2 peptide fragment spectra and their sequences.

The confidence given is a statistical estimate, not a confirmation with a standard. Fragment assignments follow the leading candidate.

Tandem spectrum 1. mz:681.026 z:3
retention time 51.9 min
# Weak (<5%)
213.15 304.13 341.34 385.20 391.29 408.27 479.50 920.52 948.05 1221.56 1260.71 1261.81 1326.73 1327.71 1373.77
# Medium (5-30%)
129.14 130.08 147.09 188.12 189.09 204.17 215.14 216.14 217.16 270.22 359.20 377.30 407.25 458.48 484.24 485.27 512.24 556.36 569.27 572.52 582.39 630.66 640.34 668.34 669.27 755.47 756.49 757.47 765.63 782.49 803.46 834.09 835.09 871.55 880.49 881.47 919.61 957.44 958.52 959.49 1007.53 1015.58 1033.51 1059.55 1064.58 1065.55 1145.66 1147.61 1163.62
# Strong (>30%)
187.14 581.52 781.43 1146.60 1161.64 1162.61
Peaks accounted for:
  147.09 y1
  204.17 y2
  803.46 y8
  1007.53 y10
  1064.58 y11
  1161.64 y12
  581.52 y12^2+
  1260.71 y13
  1373.77 y14
  765.63 y16^2+
  834.09 y17^2+
  556.36 y17^3+
  217.16 b2
  304.13 b3
  512.24 b5
  569.27 b6
  668.34 b7
  781.43 b8
  391.29 b8^2+
  880.49 b9
  919.61 b19^2+
  948.05 b20^2+
  129.14 y1-H2O
  187.14 y2-NH3
  572.52 y12-H2O^2+
  756.49 y16-H2O^2+
  484.24 a5
  640.34 a7
  782.49 b8 M+1
  881.47 b9 M+1
  1065.55 y11 M+1
  1162.61 y12 M+1
  1261.81 y13 M+1
Ranked matches:
1. LCSAHGVLVPGGFGVRGTEGK | 0.99
Modified residues: none
Cleavages seen: 13 of 20

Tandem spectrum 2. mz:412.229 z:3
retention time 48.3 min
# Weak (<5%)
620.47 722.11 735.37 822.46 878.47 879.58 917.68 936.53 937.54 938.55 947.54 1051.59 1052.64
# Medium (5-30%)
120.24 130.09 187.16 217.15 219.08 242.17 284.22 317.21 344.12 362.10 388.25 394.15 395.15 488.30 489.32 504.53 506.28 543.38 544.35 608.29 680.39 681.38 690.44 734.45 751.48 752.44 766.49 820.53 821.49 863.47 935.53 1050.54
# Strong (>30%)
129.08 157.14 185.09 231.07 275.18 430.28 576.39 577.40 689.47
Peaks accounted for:
  275.18 y2
  388.25 y3
  489.32 y4
  576.39 y5
  689.47 y6
  820.53 y7
  935.53 y8
  1050.54 y9
  185.09 b2
  129.08 y1-H2O
  157.14 a2
  577.40 y5 M+1
  690.44 y6 M+1
  821.49 y7 M+1
  936.53 y8 M+1
  1051.59 y9 M+1
Ranked matches:
1. ALDDMISTLKK | 0.99
Modified residues: none
Cleavages seen: 8 of 10

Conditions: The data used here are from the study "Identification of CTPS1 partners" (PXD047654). Organism(s): Homo sapiens. Conditions of this sample: strain: HEK293T; material: cells; extract: GFP-Trap immunoprecipitate, on-bead tryptic digest. Proteins were subjected to digestion with trypsin. Instrument: Orbitrap Fusion, HCD. Low-resolution MS/MS; allow 0.5 m/z on fragment masses.